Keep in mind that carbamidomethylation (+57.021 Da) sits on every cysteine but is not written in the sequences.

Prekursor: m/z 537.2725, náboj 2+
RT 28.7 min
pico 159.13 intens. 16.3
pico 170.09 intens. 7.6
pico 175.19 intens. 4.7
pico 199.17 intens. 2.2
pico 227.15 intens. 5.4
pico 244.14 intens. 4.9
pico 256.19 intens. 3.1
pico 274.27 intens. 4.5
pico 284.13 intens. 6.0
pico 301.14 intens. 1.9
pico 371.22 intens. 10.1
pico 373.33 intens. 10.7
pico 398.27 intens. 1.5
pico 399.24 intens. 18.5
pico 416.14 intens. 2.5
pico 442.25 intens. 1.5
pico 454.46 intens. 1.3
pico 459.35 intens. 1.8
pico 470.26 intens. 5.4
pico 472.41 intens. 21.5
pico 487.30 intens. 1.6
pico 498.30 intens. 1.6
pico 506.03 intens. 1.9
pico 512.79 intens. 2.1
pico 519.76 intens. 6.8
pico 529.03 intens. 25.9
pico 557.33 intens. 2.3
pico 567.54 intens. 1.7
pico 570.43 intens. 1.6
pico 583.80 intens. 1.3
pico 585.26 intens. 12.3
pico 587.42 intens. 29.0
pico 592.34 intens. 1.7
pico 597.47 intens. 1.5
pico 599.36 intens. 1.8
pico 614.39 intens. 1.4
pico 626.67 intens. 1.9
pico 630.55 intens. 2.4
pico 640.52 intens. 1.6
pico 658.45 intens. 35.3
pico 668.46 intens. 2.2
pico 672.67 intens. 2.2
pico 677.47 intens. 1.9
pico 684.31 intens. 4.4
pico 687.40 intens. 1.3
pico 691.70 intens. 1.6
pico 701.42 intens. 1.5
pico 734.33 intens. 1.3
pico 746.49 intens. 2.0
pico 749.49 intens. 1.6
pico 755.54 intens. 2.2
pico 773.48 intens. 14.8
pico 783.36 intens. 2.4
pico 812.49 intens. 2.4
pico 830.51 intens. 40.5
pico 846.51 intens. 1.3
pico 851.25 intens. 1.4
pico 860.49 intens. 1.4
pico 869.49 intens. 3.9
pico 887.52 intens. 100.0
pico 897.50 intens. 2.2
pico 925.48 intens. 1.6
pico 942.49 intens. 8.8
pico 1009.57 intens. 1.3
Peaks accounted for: {"175.19": "y1", "274.27": "y2", "373.33": "y3", "472.41": "y4", "587.42": "y5", "658.45": "y6", "773.48": "y7", "830.51": "y8", "887.52": "y9", "244.14": "b2", "416.14": "b4", "256.19": "y2-H2O", "755.54": "y7-H2O", "812.49": "y8-H2O", "869.49": "y9-H2O", "227.15": "b2-NH3", "284.13": "b3-NH3", "399.24": "b4-NH3", "470.26": "b5-NH3", "585.26": "b6-NH3", "684.31": "b7-NH3", "783.36": "b8-NH3"}
Peptide: WGGDADVVVR 99%
PTMs: none | Monoisotopic mass: 1072.5302 Da | Error: +0.3 ppm | Intensity explained: 71% | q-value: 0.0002 | Stretches of unproven order: none

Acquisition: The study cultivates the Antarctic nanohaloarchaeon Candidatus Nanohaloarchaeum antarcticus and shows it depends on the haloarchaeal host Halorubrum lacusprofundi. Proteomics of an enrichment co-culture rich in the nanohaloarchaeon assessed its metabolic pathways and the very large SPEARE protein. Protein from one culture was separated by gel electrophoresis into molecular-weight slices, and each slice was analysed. The sample: run type: fraction series; organism: Candidatus Nanohaloarchaeum antarcticus with Halorubrum lacusprofundi (enrichment co-culture); material: cells (whole cell protein extract); extract: SDS-PAGE gel slice, in-gel trypsin digest; fraction: gel slice 52-95 kDa. The digesting enzyme was trypsin. Mass spectrometer: Orbitrap Fusion Lumos. Expect fragment mass errors of up to 0.5 m/z.